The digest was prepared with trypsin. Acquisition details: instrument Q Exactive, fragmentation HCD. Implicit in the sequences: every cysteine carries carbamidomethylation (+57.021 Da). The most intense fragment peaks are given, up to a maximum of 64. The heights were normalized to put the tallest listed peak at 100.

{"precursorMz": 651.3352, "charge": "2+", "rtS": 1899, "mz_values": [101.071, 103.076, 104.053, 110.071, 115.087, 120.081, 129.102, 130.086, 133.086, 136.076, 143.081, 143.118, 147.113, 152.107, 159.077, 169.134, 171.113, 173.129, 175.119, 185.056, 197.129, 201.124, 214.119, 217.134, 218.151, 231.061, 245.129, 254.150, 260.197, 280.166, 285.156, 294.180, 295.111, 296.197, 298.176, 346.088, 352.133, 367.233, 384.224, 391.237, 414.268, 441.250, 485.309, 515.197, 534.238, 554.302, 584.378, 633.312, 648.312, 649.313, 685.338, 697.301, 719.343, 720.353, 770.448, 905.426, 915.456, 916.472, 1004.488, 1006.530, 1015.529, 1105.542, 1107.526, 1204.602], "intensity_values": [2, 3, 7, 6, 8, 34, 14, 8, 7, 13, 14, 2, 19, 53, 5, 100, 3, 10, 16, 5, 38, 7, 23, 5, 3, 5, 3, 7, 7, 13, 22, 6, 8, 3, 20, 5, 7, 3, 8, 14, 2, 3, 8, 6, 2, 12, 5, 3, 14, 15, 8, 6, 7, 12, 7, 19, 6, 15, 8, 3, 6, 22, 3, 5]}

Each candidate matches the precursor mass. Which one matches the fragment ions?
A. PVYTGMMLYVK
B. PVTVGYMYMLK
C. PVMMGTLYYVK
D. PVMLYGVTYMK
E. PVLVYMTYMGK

Select B (PVTVGYMYMLK). Matched fragment ions of the b and y series: 5 for A, 11 for B, 4 for C, 5 for D and 4 for E.

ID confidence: 99%
Matched peaks: 104.053 -> immonium M, 129.102 -> y1-H2O, 130.086 -> y1-NH3, 136.076 -> immonium Y, 147.113 -> y1, 169.134 -> a2, 173.129 -> internal VT-CO, 197.129 -> b2, 201.124 -> internal VT, 260.197 -> y2, 280.166 -> b3-H2O, 295.111 -> internal YM, 298.176 -> b3, 352.133 -> internal GYM, 391.237 -> y3, 515.197 -> internal GYMY, 554.302 -> y4, 685.338 -> y5, 905.426 -> y7, 1004.488 -> y8, 1105.542 -> y9, 1204.602 -> y10